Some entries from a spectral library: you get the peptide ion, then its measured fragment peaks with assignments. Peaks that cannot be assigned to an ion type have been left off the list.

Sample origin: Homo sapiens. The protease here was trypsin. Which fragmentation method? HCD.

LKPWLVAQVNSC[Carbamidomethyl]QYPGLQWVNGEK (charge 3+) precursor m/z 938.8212
mz:101.071 ab:63 <Imm-Q>
mz:129.103 ab:351 <y1-H2O>
mz:136.076 ab:104 <Imm-Y>
mz:155.082 ab:57 <internal PG>
mz:200.102 ab:43 <internal AQ>
mz:242.187 ab:89 <b2>
mz:284.139 ab:88 <internal PW>
mz:289.097 ab:49 <internal C[Carbamidomethyl]Q>
mz:299.171 ab:46 <internal VAQ>
mz:333.177 ab:50 <y3>
mz:396.225 ab:56 <internal PGLQ>
mz:397.225 ab:126 <internal PWL>
mz:447.221 ab:143 <y4>
mz:496.292 ab:79 <internal PWLV>
mz:546.292 ab:83 <y5>
mz:564.296 ab:409 <y10++>
mz:645.832 ab:54 <y11++>
mz:646.330 ab:64 <y11++ 13C>
mz:681.371 ab:58 <internal PGLQWV>
mz:695.389 ab:59 <internal PWLVAQ>
mz:732.369 ab:166 <y6>
mz:737.470 ab:47 <b6>
mz:860.427 ab:105 <y7>
mz:936.576 ab:59 <b8>
mz:973.516 ab:44 <y8>
mz:1030.536 ab:95 <y9>
mz:1035.634 ab:53 <b9>
mz:1110.563 ab:66 <y10-NH3>
mz:1127.586 ab:1000 <y10>
mz:1290.645 ab:162 <y11>
mz:1687.868 ab:77 <b14>
Assignment confidence: very strong